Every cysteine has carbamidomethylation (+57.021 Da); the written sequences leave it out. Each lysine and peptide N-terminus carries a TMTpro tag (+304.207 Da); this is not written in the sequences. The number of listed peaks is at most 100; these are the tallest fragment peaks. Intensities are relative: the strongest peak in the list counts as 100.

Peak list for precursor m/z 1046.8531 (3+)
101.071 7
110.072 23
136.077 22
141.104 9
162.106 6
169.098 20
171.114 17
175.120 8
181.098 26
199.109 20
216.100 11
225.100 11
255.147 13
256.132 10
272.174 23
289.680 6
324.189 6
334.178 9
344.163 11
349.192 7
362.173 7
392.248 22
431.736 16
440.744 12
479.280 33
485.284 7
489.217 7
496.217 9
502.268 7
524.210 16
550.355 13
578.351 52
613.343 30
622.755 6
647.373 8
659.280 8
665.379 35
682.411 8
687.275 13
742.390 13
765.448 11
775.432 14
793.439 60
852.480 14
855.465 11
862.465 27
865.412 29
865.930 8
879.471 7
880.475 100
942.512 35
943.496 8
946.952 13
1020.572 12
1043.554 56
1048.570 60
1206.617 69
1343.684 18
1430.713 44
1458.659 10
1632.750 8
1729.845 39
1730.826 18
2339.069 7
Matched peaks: 101.07 imm Q | 110.07 imm H | 136.08 imm Y | 141.10 int. PA-28 | 169.10 int. PA | 171.11 int. PT-28 | 175.12 y1 | 181.10 int. PT-18 | 199.11 int. PT | 216.10 int. SQ | 225.10 int. SH | 255.15 y2-17 | 256.13 int. SPA | 272.17 y2 | 344.16 int. PTY-18 | 362.17 int. PTY | 392.25 b1 | 479.28 b2 | 485.28 y4 | 524.21 int. PSDSH | 550.36 a3 | 578.35 b3 | 613.34 y5 | 647.37 b4-18 | 665.38 b4 | 687.28 int. PSDSHY | 742.39 y6 | 765.45 a5 | 775.43 b5-18 | 793.44 b5 | 852.48 a6 | 855.47 y7 | 862.47 b6-18 | 865.41 y15^2+ | 880.48 b6 | 942.51 y8 | 946.95 y16^2+ | 1020.57 a8 | 1043.55 y9 | 1048.57 b8 | 1206.62 y10 | 1343.68 y11 | 1430.71 y12 | 1632.75 y14 | 1729.85 y15
Rank 1: SSVSQSPAPTYPSDSHYTSLEQNVPR
Match probability: 0.99
Modifications: only the fixed ones
Monoisotopic mass: 3137.5226 Da
Mass error: +4.7 ppm
Intensity explained: 87%
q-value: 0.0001
Protein match: Protein bassoon (Bsn, O88737)
Protein positions: 3213-3238
Protein's organism: Mus musculus
Observed mass: 3137.537 Da
Residues the ladder does not order: P7-A8, P9-T10, S13-D14, N23-V24

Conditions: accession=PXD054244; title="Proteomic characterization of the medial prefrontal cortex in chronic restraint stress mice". Species of origin: Mus musculus. The protease used was trypsin. Acquisition instrument: Orbitrap Fusion Lumos.